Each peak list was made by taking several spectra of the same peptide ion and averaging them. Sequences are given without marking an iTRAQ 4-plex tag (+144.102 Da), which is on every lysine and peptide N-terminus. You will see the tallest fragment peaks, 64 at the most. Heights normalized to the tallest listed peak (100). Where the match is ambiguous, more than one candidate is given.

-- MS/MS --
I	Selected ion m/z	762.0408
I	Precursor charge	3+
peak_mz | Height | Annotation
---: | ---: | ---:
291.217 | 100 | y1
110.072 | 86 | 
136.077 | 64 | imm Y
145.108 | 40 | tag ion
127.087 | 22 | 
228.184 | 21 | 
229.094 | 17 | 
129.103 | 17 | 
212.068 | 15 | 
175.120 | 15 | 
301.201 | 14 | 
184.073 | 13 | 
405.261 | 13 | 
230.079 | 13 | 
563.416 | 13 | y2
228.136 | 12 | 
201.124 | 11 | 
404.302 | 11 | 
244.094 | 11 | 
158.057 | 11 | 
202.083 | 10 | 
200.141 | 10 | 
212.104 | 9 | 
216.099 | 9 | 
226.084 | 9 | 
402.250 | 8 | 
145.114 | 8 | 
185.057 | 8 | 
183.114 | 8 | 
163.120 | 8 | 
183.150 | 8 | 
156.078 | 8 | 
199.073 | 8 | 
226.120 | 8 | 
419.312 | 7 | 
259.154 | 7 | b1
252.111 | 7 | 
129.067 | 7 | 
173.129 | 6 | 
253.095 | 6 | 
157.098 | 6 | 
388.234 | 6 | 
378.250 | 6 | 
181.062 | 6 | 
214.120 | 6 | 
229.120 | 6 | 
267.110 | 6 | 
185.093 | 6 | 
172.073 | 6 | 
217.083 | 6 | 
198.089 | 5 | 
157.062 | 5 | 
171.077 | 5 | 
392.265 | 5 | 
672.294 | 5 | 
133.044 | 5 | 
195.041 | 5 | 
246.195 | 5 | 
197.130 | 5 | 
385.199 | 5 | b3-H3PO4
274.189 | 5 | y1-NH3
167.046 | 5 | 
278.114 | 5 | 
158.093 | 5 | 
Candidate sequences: {"NGS(ph)MSSIPSDYNMLKK": "low", "NGSMS(ph)SIPSDYNMLKK": "very low", "NGSMSS(ph)IPSDYNMLKK": "very low", "NGSMSSIPS(ph)DYNMLKK": "very low"}
The doubt is over which residue is modified.

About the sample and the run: The sample was taken from Plasmodium falciparum. Fragmentation | HCD.